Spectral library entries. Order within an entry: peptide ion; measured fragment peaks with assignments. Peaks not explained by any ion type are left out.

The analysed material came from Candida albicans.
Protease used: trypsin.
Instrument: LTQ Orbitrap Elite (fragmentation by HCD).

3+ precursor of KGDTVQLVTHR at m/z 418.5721
753.441  10.3 = y6
736.412  11.2 = y6-NH3
629.326  14.4 = b6
625.382  32.0 = y5
612.302  8.2 = b6-NH3
512.297  51.7 = y4
501.271  24.2 = b5
483.262  19.4 = b5-H2O
413.228  73.7 = y3
402.199  15.7 = b4
384.189  15.5 = b4-H2O
315.167  10.0 = b6++
312.180  19.0 = y2
301.153  9.4 = b3
175.120  98.0 = y1
169.098  10.6 = b2-NH3
158.093  16.7 = y1-NH3
110.072  100.0 = imm(H)
101.072  50.5 = imm(Q)
Estimated probability: 0.99

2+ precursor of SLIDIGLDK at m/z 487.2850
773.445  22.2 = y7
660.363  21.7 = y6
432.248  16.0 = y4
399.227  11.1 = internal IDIG
375.230  3.8 = y3
286.141  13.6 = internal DIG
284.198  4.9 = internal IGL
262.142  15.1 = y2
244.131  2.9 = y2-H2O
201.125  34.3 = b2
183.114  5.9 = b2-H2O
173.130  100.0 = a2
147.114  26.6 = y1
130.087  13.7 = y1-NH3
129.103  28.0 = y1-H2O
Estimated probability: 0.99

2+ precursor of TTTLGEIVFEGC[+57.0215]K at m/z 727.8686
1252.633  14.1 = y11
1151.580  15.7 = y10
1038.498  65.0 = y9
852.435  26.0 = y7
739.348  33.9 = y6
640.279  47.0 = y5
493.212  24.0 = y4
399.226  13.4 = b4-H2O
364.166  41.3 = y3
307.145  14.0 = y2
300.157  20.1 = internal LGE
286.141  76.3 = b3-H2O
203.104  31.6 = b2
185.093  61.7 = b2-H2O
175.109  35.1 = a2
147.114  60.6 = y1
130.087  63.3 = y1-NH3
129.103  100.0 = y1-H2O
120.082  69.2 = imm(F)
102.056  14.3 = imm(E)
Estimated probability: 0.99

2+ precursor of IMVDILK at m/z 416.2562
718.423  12.8 = y6
587.379  15.2 = y5
488.310  7.5 = y4
459.228  7.3 = b4
373.283  6.9 = y3
260.198  44.1 = y2
217.138  28.8 = a2
147.114  63.0 = y1
130.087  31.3 = y1-NH3
129.103  100.0 = y1-H2O
Estimated probability: 0.99